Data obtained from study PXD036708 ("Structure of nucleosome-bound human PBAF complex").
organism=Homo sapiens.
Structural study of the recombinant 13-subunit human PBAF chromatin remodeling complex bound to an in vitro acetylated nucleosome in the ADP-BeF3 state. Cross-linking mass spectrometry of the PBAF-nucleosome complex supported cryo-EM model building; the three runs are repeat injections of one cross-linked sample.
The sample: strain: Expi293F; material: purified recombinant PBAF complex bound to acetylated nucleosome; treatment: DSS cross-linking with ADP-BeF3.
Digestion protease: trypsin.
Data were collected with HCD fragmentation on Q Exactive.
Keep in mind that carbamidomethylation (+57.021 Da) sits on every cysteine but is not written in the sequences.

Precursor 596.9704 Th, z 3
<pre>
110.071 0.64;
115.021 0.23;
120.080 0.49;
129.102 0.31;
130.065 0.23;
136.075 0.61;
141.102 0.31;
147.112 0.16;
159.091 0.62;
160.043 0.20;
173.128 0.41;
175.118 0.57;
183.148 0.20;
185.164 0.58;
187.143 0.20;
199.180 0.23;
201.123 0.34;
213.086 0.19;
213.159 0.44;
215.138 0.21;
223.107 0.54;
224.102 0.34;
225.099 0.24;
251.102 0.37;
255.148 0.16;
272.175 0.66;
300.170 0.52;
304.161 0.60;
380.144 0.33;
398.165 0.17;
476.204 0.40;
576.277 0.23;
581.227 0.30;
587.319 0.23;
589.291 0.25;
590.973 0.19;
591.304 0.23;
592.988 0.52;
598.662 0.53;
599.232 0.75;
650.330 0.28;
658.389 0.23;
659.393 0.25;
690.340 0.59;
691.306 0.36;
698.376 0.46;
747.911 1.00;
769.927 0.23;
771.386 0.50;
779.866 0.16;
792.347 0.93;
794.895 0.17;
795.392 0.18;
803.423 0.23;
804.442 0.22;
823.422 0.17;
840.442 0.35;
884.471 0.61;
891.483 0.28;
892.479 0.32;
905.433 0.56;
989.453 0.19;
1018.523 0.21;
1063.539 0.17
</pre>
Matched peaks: 147.11 y1 +K | 576.28 y4 +WQD | 691.31 y5 +D | 792.35 y6 +T | 905.43 y7 +L | 1018.52 y8 +I | 213.16 b2 +VL | 771.39 b7 | 884.47 b8 +I | 129.10 y1-H2O | 779.87 y13-H2O++ | 185.16 a2 | 159.09 imm(W)
Top hit: VLEAETQILTDWQDK, 99%
Molecular formula: C79H125N19O28
Mass error: -2.7 ppm
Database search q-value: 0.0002
Source protein: Transcriptional adapter 3 (TADA3, O75528)
Protein positions: 63-77
Precursor neutral mass: 1787.889 Da
Order not shown by the fragments: V1-L2, E3-Q7, W12-D14